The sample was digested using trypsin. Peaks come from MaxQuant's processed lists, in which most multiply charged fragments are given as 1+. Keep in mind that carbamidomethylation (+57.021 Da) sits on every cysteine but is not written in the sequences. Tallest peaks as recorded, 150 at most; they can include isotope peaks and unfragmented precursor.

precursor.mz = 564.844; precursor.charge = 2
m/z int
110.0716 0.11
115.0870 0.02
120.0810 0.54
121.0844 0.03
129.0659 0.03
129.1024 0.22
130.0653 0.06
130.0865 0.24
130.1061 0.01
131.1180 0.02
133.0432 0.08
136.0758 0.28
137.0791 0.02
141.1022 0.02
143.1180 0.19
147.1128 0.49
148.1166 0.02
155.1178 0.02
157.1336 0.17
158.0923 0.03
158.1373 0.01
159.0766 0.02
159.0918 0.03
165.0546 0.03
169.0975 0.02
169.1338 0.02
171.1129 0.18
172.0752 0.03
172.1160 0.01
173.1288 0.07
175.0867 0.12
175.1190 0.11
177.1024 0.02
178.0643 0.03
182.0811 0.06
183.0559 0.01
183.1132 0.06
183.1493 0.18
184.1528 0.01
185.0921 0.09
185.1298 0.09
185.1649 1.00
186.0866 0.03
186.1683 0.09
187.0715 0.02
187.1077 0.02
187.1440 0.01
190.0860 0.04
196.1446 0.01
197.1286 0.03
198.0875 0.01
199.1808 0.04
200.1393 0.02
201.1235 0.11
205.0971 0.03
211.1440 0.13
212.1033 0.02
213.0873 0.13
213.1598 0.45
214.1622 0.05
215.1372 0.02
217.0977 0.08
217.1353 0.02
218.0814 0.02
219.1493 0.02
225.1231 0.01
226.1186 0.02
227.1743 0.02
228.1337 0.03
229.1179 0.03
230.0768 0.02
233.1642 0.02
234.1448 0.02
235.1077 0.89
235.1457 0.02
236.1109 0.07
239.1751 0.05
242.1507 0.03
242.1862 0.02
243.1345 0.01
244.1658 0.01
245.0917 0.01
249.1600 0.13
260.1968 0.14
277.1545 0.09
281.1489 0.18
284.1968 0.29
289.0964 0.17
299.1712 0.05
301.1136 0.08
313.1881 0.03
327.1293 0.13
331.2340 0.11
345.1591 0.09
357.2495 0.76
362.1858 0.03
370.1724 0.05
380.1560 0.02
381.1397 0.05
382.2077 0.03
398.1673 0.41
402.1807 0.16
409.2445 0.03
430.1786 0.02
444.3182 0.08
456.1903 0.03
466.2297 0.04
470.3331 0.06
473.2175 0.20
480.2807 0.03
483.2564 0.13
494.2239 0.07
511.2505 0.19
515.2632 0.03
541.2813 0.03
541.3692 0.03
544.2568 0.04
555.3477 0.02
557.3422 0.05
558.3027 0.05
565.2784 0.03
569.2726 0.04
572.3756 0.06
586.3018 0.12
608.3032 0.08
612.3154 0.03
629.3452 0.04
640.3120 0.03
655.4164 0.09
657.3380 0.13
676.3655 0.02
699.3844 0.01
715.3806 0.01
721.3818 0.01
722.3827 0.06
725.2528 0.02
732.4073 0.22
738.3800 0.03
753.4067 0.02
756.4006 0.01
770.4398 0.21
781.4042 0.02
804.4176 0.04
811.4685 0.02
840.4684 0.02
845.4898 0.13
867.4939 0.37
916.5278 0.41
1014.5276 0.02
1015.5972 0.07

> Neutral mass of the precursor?
With 1.00728 as the proton mass, (m/z − 1.00728) × 2 = 1127.673 Da.

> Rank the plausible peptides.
{"IVALCQLAIK": "near certain"}

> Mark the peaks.
129.1024 is y1-18 | 130.0865 is y1-17 | 130.1061 is y1-18+i | 133.0432 is immonium C(cam) | 147.1128 is y1 | 148.1166 is y1+i | 185.1649 is a2 | 186.1683 is a2+i | 213.1598 is b2 | 214.1622 is b2+i | 242.1862 is y2-18 | 260.1968 is y2 | 284.1968 is b3 | 313.1881 is QLA internal | 331.2340 is y3 | 345.1591 is ALC internal | 402.1807 is LCQ internal | 444.3182 is y4 | 473.2175 is ALCQ internal | 515.2632 is LCQL internal | 555.3477 is y5-17 | 572.3756 is y5 | 715.3806 is y6-17 | 732.4073 is y6 | 845.4898 is y7 | 916.5278 is y8 | 1015.5972 is y9

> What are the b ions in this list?
b2 and b3.

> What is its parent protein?
Polynucleotide 5'-hydroxyl-kinase NOL9 (SFRICE_003399, A0A2H1W1H9, Spodoptera frugiperda), residues 821 to 830; it is shared, with other genes numbering 1.